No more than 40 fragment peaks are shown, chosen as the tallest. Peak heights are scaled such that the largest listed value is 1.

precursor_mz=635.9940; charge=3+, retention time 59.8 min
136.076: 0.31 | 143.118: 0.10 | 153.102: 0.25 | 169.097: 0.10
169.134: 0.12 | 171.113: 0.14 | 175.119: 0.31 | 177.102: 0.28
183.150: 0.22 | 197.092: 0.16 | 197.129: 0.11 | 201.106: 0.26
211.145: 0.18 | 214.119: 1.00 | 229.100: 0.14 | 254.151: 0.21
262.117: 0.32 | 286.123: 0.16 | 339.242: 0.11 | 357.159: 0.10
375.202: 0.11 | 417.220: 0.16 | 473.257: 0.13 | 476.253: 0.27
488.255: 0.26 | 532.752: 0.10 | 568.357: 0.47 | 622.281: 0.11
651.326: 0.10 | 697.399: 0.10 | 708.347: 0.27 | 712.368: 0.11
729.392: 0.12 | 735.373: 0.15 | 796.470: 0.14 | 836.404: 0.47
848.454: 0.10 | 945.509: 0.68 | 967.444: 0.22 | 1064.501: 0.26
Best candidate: [Carbamidomethyl]-FGLTPVGLPMGAGYAAGNR
Match confidence: 0.70
Competing matches: none of these, 0.30
Observed mass: 1904.960 Da
Assigned peaks: y_1 = 175.119, y_4 = 417.220, y_5 = 488.255, y_6 = 651.326, y_7 = 708.347, y_9 = 836.404, y_10 = 967.444, y_11 = 1064.501, y_11++ = 532.752, b_2 = 262.117, b_3 = 375.202, b_4 = 476.253, b_7 = 729.392, a_1 = 177.102, int(PVG) = 254.151, int(PMG) = 286.123, int(PMGA) = 357.159, Imm-Y = 136.076

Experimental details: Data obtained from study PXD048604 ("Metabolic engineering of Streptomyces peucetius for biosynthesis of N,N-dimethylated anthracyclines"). The sample is from Streptomyces peucetius subsp. caesius. Digestion enzyme: trypsin. Measured on Q Exactive HF (HCD).